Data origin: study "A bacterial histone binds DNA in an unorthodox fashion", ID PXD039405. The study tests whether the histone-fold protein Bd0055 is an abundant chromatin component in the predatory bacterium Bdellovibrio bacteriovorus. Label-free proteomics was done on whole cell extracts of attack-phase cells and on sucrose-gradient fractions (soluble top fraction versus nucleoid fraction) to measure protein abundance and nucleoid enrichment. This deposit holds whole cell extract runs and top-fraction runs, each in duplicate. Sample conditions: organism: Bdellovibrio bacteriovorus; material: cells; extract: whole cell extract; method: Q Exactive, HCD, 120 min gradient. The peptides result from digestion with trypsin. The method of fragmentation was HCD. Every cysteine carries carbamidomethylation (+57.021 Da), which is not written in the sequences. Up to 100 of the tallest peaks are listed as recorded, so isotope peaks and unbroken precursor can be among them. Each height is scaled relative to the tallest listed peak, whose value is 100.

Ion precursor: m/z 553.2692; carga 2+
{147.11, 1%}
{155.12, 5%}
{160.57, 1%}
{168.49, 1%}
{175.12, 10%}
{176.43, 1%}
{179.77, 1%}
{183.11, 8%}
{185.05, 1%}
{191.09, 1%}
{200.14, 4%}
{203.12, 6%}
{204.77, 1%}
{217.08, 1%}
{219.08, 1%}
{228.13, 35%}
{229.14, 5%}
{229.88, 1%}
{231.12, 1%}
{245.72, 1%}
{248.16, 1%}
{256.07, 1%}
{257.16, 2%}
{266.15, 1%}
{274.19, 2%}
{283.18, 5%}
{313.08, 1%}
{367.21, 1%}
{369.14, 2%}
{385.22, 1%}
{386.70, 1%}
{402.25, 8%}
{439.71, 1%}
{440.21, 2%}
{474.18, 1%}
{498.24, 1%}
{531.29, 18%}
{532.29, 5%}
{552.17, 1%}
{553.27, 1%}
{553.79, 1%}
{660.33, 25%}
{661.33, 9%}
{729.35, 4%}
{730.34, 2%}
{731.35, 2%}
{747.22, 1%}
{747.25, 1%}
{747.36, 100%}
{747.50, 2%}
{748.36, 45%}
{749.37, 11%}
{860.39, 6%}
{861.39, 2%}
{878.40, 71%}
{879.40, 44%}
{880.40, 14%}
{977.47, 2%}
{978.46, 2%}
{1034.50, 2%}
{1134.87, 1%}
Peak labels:
m/z 175.12: y1
m/z 274.19: y2
m/z 402.25: y3
m/z 531.29: y4
m/z 660.33: y5
m/z 747.36: y6
m/z 878.40: y7
m/z 439.71: y7(2+)
m/z 977.47: y8
m/z 1034.50: y9
m/z 228.13: b3
m/z 257.16: y2-17
m/z 385.22: y3-17
m/z 729.35: y6-18
m/z 860.39: y7-18
m/z 200.14: a3
m/z 553.27: parent(2+)
m/z 191.09: internal MS-28
m/z 203.12: internal VM-28
m/z 217.08: internal SE
m/z 219.08: internal MS
m/z 231.12: internal VM
m/z 474.18: internal SEEQ
m/z 229.14: b3 M+1
m/z 532.29: y4 M+1
m/z 661.33: y5 M+1
m/z 748.36: y6 M+1
m/z 749.37: y6 M+2
m/z 879.40: y7 M+1
m/z 880.40: y7 M+2
m/z 978.46: y8 M+1
Sequences that fit:
#1 AGVMSEEQVR, 0.99
Elemental formula: C44H76N14O17S
Calculated mass: 1104.5234 Da
Mass error: +0.4 ppm
Order taken from the database: none